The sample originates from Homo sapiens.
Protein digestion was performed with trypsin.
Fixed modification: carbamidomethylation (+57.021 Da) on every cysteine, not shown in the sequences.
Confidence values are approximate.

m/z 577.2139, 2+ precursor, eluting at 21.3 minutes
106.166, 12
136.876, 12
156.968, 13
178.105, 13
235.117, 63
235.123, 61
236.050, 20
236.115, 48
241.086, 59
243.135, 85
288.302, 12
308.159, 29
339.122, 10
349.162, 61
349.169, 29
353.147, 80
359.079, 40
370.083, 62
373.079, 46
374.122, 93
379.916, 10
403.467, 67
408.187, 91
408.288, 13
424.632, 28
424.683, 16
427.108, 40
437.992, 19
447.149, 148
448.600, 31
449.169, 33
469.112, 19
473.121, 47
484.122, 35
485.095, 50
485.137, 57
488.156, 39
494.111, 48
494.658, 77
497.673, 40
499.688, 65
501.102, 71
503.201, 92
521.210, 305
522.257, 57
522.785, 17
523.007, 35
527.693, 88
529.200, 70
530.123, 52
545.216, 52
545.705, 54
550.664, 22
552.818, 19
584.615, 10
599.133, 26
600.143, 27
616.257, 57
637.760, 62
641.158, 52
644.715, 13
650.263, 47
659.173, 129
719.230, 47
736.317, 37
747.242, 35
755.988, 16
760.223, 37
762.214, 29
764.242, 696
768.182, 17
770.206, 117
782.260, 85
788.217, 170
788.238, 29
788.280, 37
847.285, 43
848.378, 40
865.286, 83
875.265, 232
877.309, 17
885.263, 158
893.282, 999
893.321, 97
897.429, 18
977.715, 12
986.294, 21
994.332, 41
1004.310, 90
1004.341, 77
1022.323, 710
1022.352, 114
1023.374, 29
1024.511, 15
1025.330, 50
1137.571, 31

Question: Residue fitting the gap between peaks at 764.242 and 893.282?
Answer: With a residue mass of 129.043, glutamate (E) matches the gap of 129.040.

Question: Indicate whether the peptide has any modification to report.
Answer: Yes, phosphorylation on Y7.

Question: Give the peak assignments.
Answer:
b2	235.117
b4	349.162
b6	521.210
b7	764.242
b8	893.282
b8++	447.149
b9	1022.323
y2-H2O	243.135
b6-H2O	503.201
b8-H2O	875.265
b9-H2O	1004.310
a8	865.286
a9	994.332
internal Y[Phospho]E	373.079

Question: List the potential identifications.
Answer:
  HPGGGDY[Phospho]EEL [secure]

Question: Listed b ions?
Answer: b2, b4, b6, b7, b8 and b9.

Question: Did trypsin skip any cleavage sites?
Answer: Zero.